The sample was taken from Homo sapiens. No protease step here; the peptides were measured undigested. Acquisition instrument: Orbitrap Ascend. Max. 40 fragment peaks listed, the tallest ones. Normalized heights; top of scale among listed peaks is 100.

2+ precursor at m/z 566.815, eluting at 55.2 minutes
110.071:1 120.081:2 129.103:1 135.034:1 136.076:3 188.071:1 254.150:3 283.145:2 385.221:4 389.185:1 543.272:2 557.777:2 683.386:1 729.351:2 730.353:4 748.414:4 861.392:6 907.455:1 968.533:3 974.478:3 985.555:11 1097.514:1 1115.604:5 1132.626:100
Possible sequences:
- RLDGLQQRF, 90%
Modified residues: none | Elemental formula: C49H81N17O14 | Bonds covered: 2 of 8 | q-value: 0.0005 | Protein: Protein Niban 2 (NIBAN2, Q96TA1) | Protein positions: 413-421 | Measured neutral mass: 1131.615 Da
Peak assignments: 120.081 imm F, 385.221 b3, 683.386 b6, 748.414 y6, 1132.626 parent